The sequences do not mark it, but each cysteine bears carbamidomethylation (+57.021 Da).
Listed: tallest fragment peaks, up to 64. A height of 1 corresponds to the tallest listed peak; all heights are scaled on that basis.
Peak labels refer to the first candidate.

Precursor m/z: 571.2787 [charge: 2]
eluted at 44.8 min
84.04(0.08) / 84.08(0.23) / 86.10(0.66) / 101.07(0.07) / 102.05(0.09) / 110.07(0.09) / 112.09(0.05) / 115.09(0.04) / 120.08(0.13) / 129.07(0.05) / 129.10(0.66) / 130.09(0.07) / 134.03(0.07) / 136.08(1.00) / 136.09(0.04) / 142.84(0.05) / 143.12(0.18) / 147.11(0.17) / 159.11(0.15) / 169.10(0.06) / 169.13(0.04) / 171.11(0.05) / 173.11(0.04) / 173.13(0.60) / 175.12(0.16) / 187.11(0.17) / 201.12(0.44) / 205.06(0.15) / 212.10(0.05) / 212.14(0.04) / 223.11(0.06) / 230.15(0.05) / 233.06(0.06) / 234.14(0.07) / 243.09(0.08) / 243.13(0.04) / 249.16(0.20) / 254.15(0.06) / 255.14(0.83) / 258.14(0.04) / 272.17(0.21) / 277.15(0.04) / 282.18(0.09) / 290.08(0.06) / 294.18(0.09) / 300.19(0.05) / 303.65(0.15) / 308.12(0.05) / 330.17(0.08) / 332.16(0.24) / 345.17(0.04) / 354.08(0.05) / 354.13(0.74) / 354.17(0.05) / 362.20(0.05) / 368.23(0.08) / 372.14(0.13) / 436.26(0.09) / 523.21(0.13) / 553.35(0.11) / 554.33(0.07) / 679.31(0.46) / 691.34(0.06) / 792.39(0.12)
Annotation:
147.11 → y1
234.14 → y2
523.21 → y4
679.31 → y6
792.39 → y7
187.11 → b2
129.10 → y1-H2O
130.09 → y1-NH3
345.17 → y3-H2O
169.10 → b2-H2O
332.16 → b3-H2O
159.11 → a2
84.08 → imm K-NH3
86.10 → imm L/I
136.08 → imm Y
Proposed peptide: VSYIGVCQ[+0.9840]SK
Estimated probability: 98%
Formula: C49H80N12O17S; Calculated monoisotopic mass: 1140.5485 Da; Error: -5.0 ppm; Intensity explained: 41%; Bond coverage: 6 of 9; Protein: OCIA domain-containing protein 2 (OCIAD2, Q56VL3); Taxon: Homo sapiens; Stretches of unproven order: V1-S2, G5-V6, C7-Q8

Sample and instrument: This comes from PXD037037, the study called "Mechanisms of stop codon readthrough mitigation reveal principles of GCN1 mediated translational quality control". Species listed for the study: Caenorhabditis elegans and Homo sapiens. The enzyme used for digestion was trypsin. The peptide ions were fragmented by HCD; the mass spectrometer was Q Exactive HF.